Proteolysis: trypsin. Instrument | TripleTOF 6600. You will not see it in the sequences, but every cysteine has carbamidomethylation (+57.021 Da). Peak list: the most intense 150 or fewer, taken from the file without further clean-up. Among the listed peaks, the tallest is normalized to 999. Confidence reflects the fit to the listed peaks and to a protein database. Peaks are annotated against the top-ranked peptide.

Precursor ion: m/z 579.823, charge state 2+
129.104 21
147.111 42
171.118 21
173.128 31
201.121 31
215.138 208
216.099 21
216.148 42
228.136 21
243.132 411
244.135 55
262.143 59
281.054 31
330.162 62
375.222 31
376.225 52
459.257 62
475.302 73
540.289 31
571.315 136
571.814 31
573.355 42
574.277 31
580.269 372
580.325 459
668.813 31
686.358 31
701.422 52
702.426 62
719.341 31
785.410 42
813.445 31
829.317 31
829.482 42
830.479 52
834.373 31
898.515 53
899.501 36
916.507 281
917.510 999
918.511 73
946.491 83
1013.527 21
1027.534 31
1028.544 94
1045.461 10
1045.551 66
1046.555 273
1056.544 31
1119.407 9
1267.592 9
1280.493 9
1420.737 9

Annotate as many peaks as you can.
147.111 -> y1, 215.138 -> a2, 216.099 -> int SQ, 243.132 -> b2, 244.135 -> b2 M+1, 262.143 -> y2, 330.162 -> b3, 375.222 -> y3, 571.315 -> parent-NH3++, 571.814 -> parent-NH3++ M+1, 573.355 -> y5, 701.422 -> y6, 829.482 -> y7, 898.515 -> y8-H2O, 899.501 -> y8-NH3, 916.507 -> y8, 1027.534 -> y9-H2O, 1028.544 -> y9-NH3, 1045.551 -> y9

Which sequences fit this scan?
IESQQVVIDK
Match probability: 0.99